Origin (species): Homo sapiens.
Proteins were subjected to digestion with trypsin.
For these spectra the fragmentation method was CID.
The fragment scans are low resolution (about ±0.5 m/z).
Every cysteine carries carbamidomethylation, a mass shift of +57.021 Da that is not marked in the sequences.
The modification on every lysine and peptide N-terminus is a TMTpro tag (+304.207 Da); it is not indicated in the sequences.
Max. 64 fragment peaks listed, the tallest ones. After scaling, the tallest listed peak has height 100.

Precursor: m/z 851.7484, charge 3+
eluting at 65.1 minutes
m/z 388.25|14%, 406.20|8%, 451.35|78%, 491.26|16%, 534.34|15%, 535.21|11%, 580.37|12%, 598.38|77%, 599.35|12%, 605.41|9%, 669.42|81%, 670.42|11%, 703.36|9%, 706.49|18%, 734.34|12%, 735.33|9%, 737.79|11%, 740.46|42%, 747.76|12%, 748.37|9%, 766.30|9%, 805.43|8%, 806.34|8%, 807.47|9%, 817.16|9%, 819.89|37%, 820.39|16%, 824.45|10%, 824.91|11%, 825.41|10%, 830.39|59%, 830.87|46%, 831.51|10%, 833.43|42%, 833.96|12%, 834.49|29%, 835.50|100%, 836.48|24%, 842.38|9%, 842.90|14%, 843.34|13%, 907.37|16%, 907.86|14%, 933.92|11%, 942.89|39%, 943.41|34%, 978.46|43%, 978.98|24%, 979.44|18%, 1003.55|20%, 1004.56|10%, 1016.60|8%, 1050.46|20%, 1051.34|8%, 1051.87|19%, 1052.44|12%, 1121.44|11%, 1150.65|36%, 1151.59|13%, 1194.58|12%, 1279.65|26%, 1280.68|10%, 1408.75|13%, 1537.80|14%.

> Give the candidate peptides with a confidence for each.
  SVSQEPAFEEEM(+15.99)EAAM(+15.99)K, 0.99

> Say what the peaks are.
{"y1": 451.35, "b2": 491.26, "y2-H2O": 580.37, "y2": 598.38, "y2 13C": 599.35, "y3": 669.42, "y3 13C": 670.42, "b4": 706.49, "y4": 740.46, "a5": 807.47, "b12-H2O++": 833.96, "b5": 835.50, "b5 13C": 836.48, "b12++": 842.90, "b13++": 907.37, "b14-H2O++": 933.92, "b14++": 942.89, "b15++": 978.46, "b7": 1003.55, "b7 13C": 1004.56, "y6": 1016.60, "b16++": 1051.87, "b8": 1150.65, "b8 13C": 1151.59, "b9": 1279.65, "b9 13C": 1280.68, "b10": 1408.75, "b11": 1537.80}

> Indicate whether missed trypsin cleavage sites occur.
No missed sites.

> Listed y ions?
y1, y2, y3, y4 and y6.

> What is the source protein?
Sorting nexin-19 (SNX19, Q92543), residues 120 to 136.